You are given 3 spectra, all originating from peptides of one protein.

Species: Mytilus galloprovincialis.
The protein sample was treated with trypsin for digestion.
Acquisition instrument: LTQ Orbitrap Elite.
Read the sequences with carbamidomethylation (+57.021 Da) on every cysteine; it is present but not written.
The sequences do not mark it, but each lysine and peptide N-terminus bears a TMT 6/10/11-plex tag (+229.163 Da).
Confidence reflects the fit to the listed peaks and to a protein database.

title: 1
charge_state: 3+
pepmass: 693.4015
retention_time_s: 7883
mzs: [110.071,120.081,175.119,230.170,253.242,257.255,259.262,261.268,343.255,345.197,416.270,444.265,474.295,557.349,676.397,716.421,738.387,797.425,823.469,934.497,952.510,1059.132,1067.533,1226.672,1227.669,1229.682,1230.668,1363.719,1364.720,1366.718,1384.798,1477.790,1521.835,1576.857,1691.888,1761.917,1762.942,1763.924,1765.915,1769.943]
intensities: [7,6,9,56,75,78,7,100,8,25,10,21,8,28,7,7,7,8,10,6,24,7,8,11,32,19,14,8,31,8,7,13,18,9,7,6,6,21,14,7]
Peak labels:
  175.119 y1 +R
  676.397 y6
  823.469 y7 +F
  952.510 y8 +E
  1067.533 y9 +D
  1521.835 y11 +PK
  345.197 b1 +D
  444.265 b2 +V
  557.349 b3 +L
  934.497 y8-H2O
  1384.798 b8-H2O
  416.270 a2
  120.081 immonium F
  230.170 cleaved tag
Peptide call: DVLPKDEFIVTTSR - 99%

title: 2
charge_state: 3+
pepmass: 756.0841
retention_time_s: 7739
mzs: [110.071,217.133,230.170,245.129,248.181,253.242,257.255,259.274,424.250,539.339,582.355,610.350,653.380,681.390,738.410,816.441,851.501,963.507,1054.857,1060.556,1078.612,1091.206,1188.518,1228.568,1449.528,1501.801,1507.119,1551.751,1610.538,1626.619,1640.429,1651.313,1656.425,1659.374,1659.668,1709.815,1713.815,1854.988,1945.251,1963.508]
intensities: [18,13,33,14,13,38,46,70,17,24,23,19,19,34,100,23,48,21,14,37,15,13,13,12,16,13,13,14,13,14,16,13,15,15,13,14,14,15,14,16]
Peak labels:
  539.339 y2 +YK
  653.380 y3 +N
  816.441 y4 +Y
  963.507 y5 +F
  1060.556 y6 +P
  424.250 b2 +GH
  610.350 b4 +SV
  681.390 b5 +A
  738.410 b6 +G
  851.501 b7 +I
  1078.612 b9 +IN
  582.355 a4
  217.133 int PF-CO
  245.129 int PF
  110.071 immonium H
  230.170 cleaved tag
Peptide call: GHSVAGIINQPFYNYK - 99%

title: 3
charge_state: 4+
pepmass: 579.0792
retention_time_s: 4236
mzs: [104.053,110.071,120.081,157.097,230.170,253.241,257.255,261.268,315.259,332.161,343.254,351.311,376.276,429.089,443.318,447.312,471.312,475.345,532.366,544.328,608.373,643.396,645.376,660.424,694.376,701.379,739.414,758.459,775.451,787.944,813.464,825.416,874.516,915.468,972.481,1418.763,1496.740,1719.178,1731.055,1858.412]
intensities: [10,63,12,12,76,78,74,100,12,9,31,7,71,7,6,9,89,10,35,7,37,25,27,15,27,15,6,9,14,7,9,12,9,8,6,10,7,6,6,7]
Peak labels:
  376.276 y1 +K
  475.345 y2 +V
  532.366 y3 +G
  660.424 y4 +Q
  775.451 y5 +D
  874.516 y6 +V
  787.944 y10(2+)
  343.254 b1 +I
  471.312 b2 +Q
  608.373 b3 +H
  739.414 b4 +M
  643.396 y4-NH3
  315.259 a1
  443.318 a2
  157.097 int GV
  701.379 int NNKD
  104.053 immonium M
  110.071 immonium H
  230.170 cleaved tag
Peptide call: IQHMNNKDVDQGVK - 99%

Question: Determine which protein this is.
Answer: 3'(2'),5'-bisphosphate nucleotidase 1 (MGAL_10B044150, A0A8B6HIA5).

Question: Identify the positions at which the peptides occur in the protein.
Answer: GHSVAGIINQPFYNYK (32-47), DVLPKDEFIVTTSR (72-85), IQHMNNKDVDQGVK (212-225).

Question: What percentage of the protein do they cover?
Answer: The peptides cover 44 of the 254 residues, i.e. 17%.